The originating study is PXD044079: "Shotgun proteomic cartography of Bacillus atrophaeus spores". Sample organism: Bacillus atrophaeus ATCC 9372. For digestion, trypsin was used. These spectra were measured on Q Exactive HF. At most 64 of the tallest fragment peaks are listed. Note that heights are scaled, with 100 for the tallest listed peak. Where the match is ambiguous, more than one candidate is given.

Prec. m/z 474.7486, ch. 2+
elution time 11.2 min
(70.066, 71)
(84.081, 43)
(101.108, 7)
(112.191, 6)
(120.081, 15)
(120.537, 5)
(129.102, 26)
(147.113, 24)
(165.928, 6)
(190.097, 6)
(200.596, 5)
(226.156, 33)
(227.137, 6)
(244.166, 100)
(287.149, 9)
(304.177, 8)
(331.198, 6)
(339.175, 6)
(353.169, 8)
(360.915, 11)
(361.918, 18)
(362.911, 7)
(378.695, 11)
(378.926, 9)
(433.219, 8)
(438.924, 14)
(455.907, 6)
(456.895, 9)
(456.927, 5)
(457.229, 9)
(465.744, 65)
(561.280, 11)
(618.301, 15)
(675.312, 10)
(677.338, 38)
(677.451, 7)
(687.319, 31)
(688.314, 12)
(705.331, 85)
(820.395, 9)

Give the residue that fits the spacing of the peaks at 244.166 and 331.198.
The step is 87.032; serine (S) has residue mass 87.032 and matches it.

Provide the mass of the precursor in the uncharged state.
A neutral mass of 947.483 Da follows from (m/z − 1.00728) × 2.

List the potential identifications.
FREQGSPK
Chance of being right: 99%

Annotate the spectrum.
  70.066 imm(P)
  84.081 imm(K-NH3)
  101.108 imm(K)
  120.081 imm(F)
  129.102 y1-H2O
  147.113 y1
  226.156 y2-H2O
  227.137 y2-NH3
  244.166 y2
  287.149 b2-NH3
  304.177 b2
  331.198 y3
  353.169 b6 2+
  433.219 b3
  465.744 parent-H2O 2+
  561.280 b4
  618.301 b5
  677.338 a6
  687.319 b6-H2O
  705.331 b6

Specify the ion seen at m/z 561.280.
The ion at m/z 561.280 is b4, corresponding to the first 4 residues (FREQ), charge 1+.

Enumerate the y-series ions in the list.
y1, y2 and y3.

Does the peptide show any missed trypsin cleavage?
No cut occurred after R2, so the count is 1.

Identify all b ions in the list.
b2, b3, b4, b5 and b6.